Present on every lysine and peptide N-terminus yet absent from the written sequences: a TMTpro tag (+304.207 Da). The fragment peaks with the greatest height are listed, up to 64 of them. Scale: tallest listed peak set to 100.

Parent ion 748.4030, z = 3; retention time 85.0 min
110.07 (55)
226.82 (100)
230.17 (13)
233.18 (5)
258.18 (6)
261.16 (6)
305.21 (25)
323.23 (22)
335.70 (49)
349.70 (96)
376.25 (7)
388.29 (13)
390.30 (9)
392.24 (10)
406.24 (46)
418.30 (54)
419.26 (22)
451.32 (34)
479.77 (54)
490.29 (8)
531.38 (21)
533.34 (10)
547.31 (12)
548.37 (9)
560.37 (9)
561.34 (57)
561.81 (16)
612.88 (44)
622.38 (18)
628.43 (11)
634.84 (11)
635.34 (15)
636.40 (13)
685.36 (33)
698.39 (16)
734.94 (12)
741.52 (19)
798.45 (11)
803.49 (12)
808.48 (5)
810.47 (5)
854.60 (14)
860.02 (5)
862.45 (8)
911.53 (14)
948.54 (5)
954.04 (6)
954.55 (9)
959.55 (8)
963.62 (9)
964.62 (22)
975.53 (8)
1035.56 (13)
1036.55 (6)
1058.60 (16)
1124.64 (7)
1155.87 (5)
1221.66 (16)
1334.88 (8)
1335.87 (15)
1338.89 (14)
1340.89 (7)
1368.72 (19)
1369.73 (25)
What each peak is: 862.45 is y7; 975.53 is y8; 561.81 is y9^2; 376.25 is b1; 490.29 is b2; 561.34 is b3; 698.39 is b4; 349.70 is b4^2; 406.24 is b5^2; 479.77 is b6^2; 634.84 is b8^2; 685.36 is y6-CH4SO; 798.45 is y7-CH4SO; 911.53 is y8-CH4SO; 1058.60 is y9-CH4SO; 1221.66 is y10-CH4SO; 1368.72 is y11-CH4SO; 533.34 is a3; 110.07 is immonium H; 305.21 is cleaved tag; 635.34 is b8^2 M+1; 1369.73 is y11-CH4SO M+1
Possible peptides:
- ANAHIFYFLLPTM(+15.99)QTR, 99%
Modified residues: oxidation on M13; Elemental formula: C98[13C]7H160N24[15N]2O26S; Theoretical neutral mass: 2242.1893 Da; Precursor mass error: -1.0 ppm; Intensity explained: 45%; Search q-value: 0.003; Observed mass: 2242.187 Da; Residues the ladder does not order: L10-R16

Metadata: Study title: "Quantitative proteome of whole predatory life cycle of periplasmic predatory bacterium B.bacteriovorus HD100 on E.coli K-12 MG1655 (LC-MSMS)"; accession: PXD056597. organism=Bdellovibrio bacteriovorus HD100. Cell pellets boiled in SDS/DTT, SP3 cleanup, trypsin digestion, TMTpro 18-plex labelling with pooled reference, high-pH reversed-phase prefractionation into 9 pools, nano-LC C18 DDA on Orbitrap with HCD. Enzymatic digestion was performed using trypsin. The spectra were recorded on Orbitrap Fusion Lumos.